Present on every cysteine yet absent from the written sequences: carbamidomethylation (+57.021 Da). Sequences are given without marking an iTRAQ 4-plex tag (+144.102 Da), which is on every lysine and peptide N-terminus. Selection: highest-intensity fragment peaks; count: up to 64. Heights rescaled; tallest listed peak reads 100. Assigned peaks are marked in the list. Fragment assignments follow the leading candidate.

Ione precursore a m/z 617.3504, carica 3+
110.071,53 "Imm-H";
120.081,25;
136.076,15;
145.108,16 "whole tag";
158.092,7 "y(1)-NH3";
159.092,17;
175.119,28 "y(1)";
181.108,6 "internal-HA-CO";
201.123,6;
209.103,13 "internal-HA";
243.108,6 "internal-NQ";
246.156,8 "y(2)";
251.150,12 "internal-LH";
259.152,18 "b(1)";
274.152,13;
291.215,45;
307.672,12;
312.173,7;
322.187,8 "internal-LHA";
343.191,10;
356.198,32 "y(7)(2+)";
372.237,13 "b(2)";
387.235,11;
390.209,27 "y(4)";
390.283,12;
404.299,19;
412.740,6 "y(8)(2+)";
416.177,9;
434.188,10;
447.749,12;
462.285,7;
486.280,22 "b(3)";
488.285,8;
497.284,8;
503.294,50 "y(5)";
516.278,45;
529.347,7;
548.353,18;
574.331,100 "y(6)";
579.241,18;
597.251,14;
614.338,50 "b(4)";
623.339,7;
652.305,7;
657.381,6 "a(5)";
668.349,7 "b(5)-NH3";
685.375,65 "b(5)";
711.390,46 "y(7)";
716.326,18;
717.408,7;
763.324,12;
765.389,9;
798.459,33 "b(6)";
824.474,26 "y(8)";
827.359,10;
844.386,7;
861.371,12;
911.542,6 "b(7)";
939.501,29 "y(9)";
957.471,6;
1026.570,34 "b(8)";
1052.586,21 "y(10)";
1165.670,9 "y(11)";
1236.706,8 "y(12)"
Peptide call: NLNQALLDLHALGSAR
Confidence: firm
Alternatives: n/a
Mass error: +0.1 ppm; Measured neutral mass: 1849.029 Da; Stretches of unproven order: G13-S14

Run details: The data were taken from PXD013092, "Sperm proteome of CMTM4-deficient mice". Biological source: Mus musculus. Experimental condition: material: sperm; itraq mix: Cmtm4 knockout and wild type. Enzyme: trypsin. The peptides were measured on Q Exactive.